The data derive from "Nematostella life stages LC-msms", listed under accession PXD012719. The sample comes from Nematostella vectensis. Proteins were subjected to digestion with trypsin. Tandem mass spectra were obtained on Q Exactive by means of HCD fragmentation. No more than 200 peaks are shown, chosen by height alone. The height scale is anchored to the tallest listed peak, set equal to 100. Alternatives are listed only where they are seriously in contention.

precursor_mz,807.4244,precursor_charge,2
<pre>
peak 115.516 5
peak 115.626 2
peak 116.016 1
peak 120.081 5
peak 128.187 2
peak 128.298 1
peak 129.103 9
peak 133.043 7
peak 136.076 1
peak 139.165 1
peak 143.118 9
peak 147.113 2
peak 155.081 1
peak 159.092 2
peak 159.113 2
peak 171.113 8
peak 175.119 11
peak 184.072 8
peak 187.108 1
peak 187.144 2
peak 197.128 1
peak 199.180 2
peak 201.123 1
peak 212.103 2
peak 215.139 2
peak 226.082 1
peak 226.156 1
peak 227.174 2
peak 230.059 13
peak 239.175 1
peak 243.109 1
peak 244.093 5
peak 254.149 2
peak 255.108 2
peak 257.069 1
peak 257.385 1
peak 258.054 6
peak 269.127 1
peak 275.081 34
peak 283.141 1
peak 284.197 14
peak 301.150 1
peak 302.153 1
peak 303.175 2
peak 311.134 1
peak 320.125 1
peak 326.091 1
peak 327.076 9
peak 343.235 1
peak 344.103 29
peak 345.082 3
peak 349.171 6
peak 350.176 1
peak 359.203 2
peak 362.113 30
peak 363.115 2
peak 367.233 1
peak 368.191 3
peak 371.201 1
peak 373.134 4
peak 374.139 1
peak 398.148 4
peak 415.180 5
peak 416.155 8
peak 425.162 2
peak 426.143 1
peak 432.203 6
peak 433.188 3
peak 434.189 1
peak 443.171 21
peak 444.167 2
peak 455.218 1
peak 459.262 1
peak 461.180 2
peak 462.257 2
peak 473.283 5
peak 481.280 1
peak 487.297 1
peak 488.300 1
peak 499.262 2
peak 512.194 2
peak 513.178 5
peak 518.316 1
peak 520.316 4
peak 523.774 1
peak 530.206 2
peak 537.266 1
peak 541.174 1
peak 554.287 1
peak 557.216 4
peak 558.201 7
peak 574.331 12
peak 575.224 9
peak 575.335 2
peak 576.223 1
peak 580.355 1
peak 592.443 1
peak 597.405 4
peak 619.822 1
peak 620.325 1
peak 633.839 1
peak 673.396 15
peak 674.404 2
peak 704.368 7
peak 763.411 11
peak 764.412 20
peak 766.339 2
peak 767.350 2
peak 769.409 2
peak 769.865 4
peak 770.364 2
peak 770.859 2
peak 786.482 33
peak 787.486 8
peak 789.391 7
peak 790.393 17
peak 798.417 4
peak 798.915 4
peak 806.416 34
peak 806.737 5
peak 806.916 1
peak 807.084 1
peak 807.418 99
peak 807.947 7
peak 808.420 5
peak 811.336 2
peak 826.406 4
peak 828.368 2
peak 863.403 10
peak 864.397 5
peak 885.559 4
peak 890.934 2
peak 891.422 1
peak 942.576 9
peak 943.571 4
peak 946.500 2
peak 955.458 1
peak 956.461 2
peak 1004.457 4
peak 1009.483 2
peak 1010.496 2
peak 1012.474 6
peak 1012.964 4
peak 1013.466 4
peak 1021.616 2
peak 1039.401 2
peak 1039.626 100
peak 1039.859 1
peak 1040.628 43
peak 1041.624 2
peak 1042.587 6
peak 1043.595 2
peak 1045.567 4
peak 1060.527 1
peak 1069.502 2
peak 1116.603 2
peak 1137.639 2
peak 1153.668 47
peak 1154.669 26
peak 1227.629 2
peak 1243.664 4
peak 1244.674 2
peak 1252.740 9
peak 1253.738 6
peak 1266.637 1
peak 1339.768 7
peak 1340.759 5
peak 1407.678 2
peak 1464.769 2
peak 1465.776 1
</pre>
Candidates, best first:
1. C(cam)NSVNPGVIVTGLQR (confidence 99%)
Molecular formula: C67H116N22O22S
Monoisotopic mass: 1612.8355 Da
Share of listed intensity explained: 53%
Bonds covered: 12 of 14
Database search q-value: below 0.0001
Species: Nematostella vectensis
Precursor neutral mass: 1612.834 Da
Stretches of unproven order: C1-N2, G12-L13
What each peak is:
1039.626: y10
1153.668: y11
1040.628: y10 iso1
275.081: b2
786.482: y7
362.113: b3
344.103: b3-H2O
1154.669: y11 iso1
443.171: b4-H2O
673.396: y6
574.331: y5
175.119: y1
143.118: internal-GL-CO
1252.740: y12
575.224: b5
942.576: y9
171.113: internal-GL
787.486: y7 iso1
133.043: a1
558.201: b5-NH3
1339.768: y13
258.054: b2-NH3
1253.738: y12 iso1
473.283: y4
885.559: y8
520.316: y10²⁺
798.915: precursor-H2O²⁺ iso1
798.417: precursor-H2O²⁺
557.216: b5-H2O
433.188: a4
368.191: internal-VNPG
345.082: b3-NH3
811.336: b8-NH3
363.115: b3 iso1
159.113: internal-SV-CO
461.180: b4
1041.624: y10 iso2
254.149: internal-PGV
828.368: b8
212.103: internal-NP
303.175: y2
575.335: y5 iso1
674.404: y6 iso1
1021.616: y10-H2O
187.108: internal-SV
301.150: internal-NSV
283.141: internal-NSV-H2O
367.233: internal-PGVI
269.127: internal-NPG
201.123: internal-VT
576.223: b5 iso1
434.189: a4 iso1
155.081: internal-PG
257.069: b2-H2O
Likely interfering peptide: NQEQAVEIPFTPSR/2 at m/z 808.40, with b2 243.109, y3 359.203, y6 704.368, y8 946.500, y9 1045.567, y10 1116.603